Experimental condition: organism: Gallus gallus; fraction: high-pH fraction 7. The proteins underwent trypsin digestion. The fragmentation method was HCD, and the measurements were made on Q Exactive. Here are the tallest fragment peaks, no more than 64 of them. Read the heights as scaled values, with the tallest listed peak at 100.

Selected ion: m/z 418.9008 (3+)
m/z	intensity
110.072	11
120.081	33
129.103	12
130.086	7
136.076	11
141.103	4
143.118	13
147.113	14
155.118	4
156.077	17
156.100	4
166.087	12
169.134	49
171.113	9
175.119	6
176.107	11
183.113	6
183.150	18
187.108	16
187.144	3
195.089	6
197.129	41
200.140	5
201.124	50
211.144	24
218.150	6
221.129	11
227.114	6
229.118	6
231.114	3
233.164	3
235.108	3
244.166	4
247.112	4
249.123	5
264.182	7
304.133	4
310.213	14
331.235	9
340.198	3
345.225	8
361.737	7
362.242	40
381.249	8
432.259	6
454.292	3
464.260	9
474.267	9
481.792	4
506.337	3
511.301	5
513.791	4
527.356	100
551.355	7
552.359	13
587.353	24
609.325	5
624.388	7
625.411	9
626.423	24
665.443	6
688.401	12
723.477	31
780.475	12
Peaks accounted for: 147.113 [y1] | 511.301 [y4] | 624.388 [y5] | 780.475 [y7] | 464.260 [y8 2+] | 513.791 [y9 2+] | 229.118 [b2] | 129.103 [y1-H2O] | 130.086 [y1-NH3] | 432.259 [y8-CH4SO 2+] | 481.792 [y9-CH4SO 2+] | 201.124 [a2] | 110.072 [H immonium]
Ranked matches:
1) DIVM[Oxidation]GVLHQVK, probability 99%
Monoisotopic mass: 1253.6802 Da; Intensity explained: 18%; Cleavages seen: 6 of 10; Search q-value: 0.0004; Precursor neutral mass: 1253.681 Da; Order taken from the database: D1-I2, G5-V6, H8-V10